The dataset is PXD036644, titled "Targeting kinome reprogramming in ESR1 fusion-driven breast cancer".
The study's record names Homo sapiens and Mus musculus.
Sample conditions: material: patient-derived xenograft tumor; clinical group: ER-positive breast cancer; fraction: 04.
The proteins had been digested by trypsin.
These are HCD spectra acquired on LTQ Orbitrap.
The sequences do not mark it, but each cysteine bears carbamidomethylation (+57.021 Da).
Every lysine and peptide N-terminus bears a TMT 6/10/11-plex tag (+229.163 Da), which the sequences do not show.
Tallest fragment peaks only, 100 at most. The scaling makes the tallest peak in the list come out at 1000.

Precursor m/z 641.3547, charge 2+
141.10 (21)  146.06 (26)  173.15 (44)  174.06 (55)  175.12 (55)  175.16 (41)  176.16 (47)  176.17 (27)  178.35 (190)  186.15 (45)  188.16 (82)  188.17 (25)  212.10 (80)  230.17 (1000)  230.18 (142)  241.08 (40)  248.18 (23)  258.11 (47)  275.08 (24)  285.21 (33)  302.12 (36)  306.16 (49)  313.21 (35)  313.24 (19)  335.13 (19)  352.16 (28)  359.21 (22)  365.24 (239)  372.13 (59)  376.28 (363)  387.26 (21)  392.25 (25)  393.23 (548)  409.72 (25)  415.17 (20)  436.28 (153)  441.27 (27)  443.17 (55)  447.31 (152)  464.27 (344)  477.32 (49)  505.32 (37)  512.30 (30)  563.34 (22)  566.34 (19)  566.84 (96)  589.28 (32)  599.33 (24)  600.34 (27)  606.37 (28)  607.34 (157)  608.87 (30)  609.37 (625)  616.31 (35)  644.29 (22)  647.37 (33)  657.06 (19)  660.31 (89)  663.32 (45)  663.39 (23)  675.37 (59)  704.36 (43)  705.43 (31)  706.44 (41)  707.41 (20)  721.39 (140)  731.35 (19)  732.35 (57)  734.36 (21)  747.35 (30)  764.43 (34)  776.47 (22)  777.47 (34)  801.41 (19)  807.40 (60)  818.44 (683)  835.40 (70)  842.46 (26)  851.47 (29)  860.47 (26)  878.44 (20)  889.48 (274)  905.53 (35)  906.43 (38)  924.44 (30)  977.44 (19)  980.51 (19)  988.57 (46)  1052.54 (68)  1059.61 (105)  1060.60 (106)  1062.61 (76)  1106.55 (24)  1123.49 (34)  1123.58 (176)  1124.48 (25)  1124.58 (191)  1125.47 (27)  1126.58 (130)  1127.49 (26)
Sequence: YAPNCAK, near certain, 99%
Molecular formula: C51[13C]8H94N12[15N]2O15S
Calculated monoisotopic mass: 1280.6953 Da
Share of listed intensity explained: 52%
From protein: PDZ and LIM domain protein 7 (Pdlim7, Q3TJD7)
Location: 337-343
Measured neutral mass: 1280.695 Da
Order not shown by the fragments: none
Fragment matches:
230.17  intact tag
365.24  a1
372.13  int(PNC)
376.28  y1
393.23  b1
409.72  y5(2+)
436.28  a2
443.17  int(APNC)
447.31  y2
464.27  b2
607.34  y3
647.37  a4
675.37  b4
704.36  y4-17
721.39  y4
801.41  y5-17
807.40  a5
818.44  y5
835.40  b5
878.44  a6
889.48  y6
906.43  b6